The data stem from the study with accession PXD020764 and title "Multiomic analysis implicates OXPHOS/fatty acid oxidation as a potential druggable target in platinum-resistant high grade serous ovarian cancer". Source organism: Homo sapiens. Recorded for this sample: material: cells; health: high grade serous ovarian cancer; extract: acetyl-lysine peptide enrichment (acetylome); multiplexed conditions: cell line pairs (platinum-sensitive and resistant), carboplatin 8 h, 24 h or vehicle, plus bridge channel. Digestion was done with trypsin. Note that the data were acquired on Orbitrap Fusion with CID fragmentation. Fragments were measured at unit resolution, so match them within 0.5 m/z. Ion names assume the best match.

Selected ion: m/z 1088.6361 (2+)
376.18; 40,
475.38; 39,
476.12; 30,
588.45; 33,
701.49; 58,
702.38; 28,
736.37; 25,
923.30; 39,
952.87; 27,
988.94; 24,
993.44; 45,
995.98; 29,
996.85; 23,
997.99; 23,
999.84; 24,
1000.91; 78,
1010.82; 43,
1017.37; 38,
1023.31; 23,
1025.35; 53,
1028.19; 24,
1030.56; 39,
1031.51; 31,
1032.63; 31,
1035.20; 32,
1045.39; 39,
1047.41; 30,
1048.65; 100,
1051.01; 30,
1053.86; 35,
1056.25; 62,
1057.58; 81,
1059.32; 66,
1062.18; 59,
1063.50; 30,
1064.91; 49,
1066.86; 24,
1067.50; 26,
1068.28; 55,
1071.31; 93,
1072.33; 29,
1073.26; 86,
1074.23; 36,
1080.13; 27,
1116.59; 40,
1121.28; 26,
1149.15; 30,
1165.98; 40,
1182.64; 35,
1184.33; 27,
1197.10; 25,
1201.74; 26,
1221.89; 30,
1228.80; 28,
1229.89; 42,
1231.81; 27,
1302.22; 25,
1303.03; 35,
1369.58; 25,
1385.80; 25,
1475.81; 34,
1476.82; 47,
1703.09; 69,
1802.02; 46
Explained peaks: 376.18 y1 +K(+229.16) | 588.45 y3 +IV | 701.49 y4 +L | 1228.80 y8 | 1231.81 b10 | 1475.81 b12 +ED | 475.38 y2 or b3 | 702.38 y4 M+1
Top candidate: (+229.16)-GSTPYGGVK(+42.01)LEDLIVK(+229.16)
Match confidence: 90%
Modifications: a TMT 6/10/11-plex tag on the N-terminus, acetylation on K9 and a TMT 6/10/11-plex tag on K16 | From protein: Acetyl-CoA acetyltransferase, mitochondrial (ACAT1, P24752) | Residues: 166-181 | Organism: Homo sapiens | Stretches of unproven order: G1-V8, K9-L10, E11-D12, I14-V15